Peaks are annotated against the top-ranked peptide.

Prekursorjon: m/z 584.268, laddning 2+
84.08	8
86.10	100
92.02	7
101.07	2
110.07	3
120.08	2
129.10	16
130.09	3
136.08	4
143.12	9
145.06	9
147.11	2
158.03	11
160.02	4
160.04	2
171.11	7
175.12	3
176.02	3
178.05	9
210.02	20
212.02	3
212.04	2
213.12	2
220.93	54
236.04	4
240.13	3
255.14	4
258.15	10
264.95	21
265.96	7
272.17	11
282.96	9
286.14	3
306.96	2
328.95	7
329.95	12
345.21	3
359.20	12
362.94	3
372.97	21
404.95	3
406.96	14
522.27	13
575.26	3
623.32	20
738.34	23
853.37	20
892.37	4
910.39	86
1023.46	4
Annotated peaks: imm. L/I = 86.10, imm. Y = 136.08, int. GL-CO = 143.12, b2 = 145.06, int. GL = 171.11, y1 = 175.12, b3-H2O = 240.13, y2-NH3 = 255.14, b3 = 258.15, y2 = 272.17, int. LGD = 286.14, y3 = 359.20, y4 = 522.27, prec-H2O^2 = 575.26, y5 = 623.32, y6 = 738.34, y7 = 853.37, y8-H2O = 892.37, y8 = 910.39, y9 = 1023.46
Candidates: {"SGLGDDTYSPR": "99%"}
Chemical formula: C48H74N14O20
Bond coverage: 9 of 10
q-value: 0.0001
Neutral mass: 1166.521 Da
Order not shown by the fragments: S1-G2

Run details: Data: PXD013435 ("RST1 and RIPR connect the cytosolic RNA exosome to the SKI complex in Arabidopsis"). The sample is from Arabidopsis thaliana. Co-immunoprecipitation proteomics in Arabidopsis flower buds to identify partners of the cytosolic RNA exosome. GFP-tagged RST1, RIPR, RRP41, RRP45B/CER7 and RRP45A were used as baits, compared with control IPs (wild type or free GFP with anti-GFP antibodies, and anti-HA IPs). The sample: strain: Col-0; material: flower buds. The peptides result from digestion with trypsin. Instrument | Q Exactive.